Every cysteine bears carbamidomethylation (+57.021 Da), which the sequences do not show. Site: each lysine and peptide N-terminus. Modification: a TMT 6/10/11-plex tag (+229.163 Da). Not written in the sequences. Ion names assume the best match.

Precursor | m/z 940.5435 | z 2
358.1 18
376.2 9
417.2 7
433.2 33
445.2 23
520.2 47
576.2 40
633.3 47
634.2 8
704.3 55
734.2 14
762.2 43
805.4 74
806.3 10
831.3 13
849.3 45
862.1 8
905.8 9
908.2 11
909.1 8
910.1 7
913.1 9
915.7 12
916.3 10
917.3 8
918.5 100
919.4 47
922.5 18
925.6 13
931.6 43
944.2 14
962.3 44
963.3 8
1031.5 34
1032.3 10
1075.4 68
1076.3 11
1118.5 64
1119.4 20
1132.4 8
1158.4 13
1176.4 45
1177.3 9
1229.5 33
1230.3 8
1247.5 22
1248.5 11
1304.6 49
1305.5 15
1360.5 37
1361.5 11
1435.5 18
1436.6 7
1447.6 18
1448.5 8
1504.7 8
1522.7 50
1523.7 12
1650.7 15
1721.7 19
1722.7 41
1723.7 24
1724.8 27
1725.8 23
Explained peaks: y1 +K = 376.2, y2 +G = 433.2, y3 +S = 520.2, y4 +L = 633.3, y5 +A = 704.3, y6 +T = 805.4, y7 +L = 918.5, y8 +L = 1031.5, y9 +S = 1118.5, y10 +W = 1304.6, y11 +M = 1435.5, y12 +S = 1522.7, b1 +Q = 358.1, b2 +S = 445.2, b3 +M = 576.2, b4 +W = 762.2, b5 +S = 849.3, b6 +L = 962.3, b7 +L = 1075.4, b8 +T = 1176.4, b9 +A = 1247.5, b10 +L = 1360.5, b11 +S = 1447.6, b5-H2O = 831.3, b8-H2O = 1158.4, b9-H2O = 1229.5, a2 = 417.2, a4 = 734.2, precursor-H2O(2+) = 931.6, y4 13C = 634.2, y6 13C = 806.3, y7 13C = 919.4, b6 13C = 963.3, y8 13C = 1032.3, b7 13C = 1076.3, y9 13C = 1119.4, b8 13C = 1177.3, b9-H2O 13C = 1230.3, b9 13C = 1248.5, y10 13C = 1305.5, b10 13C = 1361.5, y11 13C = 1436.6, b11 13C = 1448.5, y12 13C = 1523.7
Leading candidate: QSMWSLLTALSGK (confidence 0.99)
Modified residues: only the fixed ones | Molecular formula: C79[13C]8H144N18[15N]2O23S | Calculated mass: 1879.0643 Da | Precursor error: +4.3 ppm | Backbone bonds with an ion: 12 of 12 | Protein match: Condensin complex subunit 2 (NCAPH, Q15003) | Organism: Homo sapiens | Residues whose order the peaks leave open: none

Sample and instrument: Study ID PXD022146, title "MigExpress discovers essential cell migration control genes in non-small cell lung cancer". Organism of origin: Homo sapiens. Urea lysis, in-solution tryptic digestion, SepPAK cleanup, TMT10plex labelling, trimodal mixed-mode fractionation into 32 fractions; DDA multi-notch MS3 on Orbitrap Fusion Lumos, 1 h gradient per fraction. Sample details: material: cultured cells (cell lysate); medium: RPMI with 10% FBS. Protein digestion was performed with trypsin. Spectra from Orbitrap Fusion Lumos, fragmentation method CID. Fragments were measured at unit resolution, so match them within 0.5 m/z.